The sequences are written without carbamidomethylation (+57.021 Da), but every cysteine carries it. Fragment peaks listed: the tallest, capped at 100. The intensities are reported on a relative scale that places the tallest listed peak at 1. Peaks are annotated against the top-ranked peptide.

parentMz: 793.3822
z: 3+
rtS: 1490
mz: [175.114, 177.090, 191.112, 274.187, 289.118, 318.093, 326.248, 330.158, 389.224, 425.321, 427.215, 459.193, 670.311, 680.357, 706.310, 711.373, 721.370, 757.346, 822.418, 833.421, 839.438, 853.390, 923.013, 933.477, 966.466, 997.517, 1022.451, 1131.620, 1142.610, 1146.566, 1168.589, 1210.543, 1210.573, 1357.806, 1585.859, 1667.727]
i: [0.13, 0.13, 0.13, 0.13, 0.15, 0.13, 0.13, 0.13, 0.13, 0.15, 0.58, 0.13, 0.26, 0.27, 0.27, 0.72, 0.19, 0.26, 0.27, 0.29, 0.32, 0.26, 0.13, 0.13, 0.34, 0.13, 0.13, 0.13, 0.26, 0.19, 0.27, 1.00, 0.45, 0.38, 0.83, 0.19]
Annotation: 706.310 = y_5, 853.390 = y_6, 966.466 = y_7, 1210.543 = y_9, 670.311 = y_10^2+, 711.373 = b_7, 839.438 = b_9, 1168.589 = b_12, 1146.566 = y_9-CH4SO, 822.418 = b_9-NH3
Sequence: AIDPNSIGAVTEPM(ox)LFEWTDR
Chance of being right: 90%
PTMs: oxidation on M14
Chemical formula: C105H160N26O35S
Calculated monoisotopic mass: 2377.1260 Da
Share of listed intensity explained: 40%
Bond coverage: 7 of 20
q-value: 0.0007

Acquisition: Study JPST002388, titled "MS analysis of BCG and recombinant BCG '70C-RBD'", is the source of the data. Conditions of this sample: organism: Mycobacterium bovis BCG; medium: Sauton medium; extract: SDS-PAGE gel band, in-gel trypsin digest. The proteins were cleaved with trypsin. Acquired on TripleTOF 5600.